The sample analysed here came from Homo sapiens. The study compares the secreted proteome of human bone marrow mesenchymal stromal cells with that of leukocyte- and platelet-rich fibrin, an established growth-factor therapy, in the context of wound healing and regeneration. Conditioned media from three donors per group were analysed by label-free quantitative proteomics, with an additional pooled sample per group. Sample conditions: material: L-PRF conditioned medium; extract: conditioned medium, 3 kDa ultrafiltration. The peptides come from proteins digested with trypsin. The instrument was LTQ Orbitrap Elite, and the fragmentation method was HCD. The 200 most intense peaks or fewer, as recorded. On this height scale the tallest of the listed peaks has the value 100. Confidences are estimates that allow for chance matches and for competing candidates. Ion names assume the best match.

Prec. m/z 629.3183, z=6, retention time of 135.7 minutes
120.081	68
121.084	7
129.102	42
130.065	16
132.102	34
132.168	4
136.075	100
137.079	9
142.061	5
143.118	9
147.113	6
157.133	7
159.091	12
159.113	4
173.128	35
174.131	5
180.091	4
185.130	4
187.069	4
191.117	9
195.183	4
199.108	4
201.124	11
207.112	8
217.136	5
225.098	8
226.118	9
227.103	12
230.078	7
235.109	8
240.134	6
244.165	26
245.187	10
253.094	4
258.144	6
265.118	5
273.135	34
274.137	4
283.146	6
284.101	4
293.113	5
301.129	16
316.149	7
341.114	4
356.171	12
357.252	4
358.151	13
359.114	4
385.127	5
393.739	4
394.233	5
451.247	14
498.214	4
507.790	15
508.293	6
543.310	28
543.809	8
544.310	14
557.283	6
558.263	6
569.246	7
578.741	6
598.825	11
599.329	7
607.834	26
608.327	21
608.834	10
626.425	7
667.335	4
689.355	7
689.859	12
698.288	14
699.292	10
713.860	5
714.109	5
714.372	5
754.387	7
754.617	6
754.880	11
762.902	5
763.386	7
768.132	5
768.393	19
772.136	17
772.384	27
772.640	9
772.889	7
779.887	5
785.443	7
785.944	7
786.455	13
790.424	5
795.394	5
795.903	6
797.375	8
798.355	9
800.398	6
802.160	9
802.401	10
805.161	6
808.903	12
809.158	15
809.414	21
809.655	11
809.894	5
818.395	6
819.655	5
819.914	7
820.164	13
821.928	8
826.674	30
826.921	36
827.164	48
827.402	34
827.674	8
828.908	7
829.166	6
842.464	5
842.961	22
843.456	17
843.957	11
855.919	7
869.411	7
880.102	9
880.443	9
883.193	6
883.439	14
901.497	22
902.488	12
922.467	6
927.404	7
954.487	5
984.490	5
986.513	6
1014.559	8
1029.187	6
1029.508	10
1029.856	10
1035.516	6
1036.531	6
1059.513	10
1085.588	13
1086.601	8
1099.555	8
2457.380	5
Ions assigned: y1 (147.113); y2 (244.165); y3 (357.252); y5 (626.425); y6 (786.455); y6^2 (393.739); y7 (901.497); y7^2 (451.247); y8 (1014.559); y8^2 (507.790); y9 (1085.588); y9^2 (543.310); y10^2 (607.834); y11^2 (689.355); y12^2 (762.902); y13^2 (827.402); y14^2 (855.919); y23^3 (922.467); y25^3 (984.490); b2 (301.129); b3 (358.151); b5 (558.263); b19^2 (1059.513); y1-H2O (129.102); y10-H2O^2 (598.825); y12-NH3^2 (754.387); y13-H2O^2 (818.395); b2-NH3 (284.101); b7-H2O (802.401); a2 (273.135); internal GLS-H2O (240.134); internal GLS (258.144); imm F (120.081); imm Y (136.075); imm W (159.091); imm F+i (121.084); imm Y+i (137.079); a2+i (274.137); y8^2+i (508.293); y9^2+i (543.809); y10-H2O^2+i (599.329)
First choice: NWGLSVYADKPETTKEQLGEFYEALDC[Carbamidomethyl]LRIPK
Certainty: confident
Mods: carbamidomethylation on C27 | Formula: C170H260N42O53S | Monoisotopic mass: 3769.8662 Da | Error: -0.0 ppm | Intensity explained: 39% | Bond coverage: 18 of 31 | Protein: Alpha-1-acid glycoprotein 1 (ORM1, P02763) | Species: Homo sapiens | Residues whose order the peaks leave open: N1-W2, L4-S5, V6-Y7, A8-D9, K10-L18, L28-R29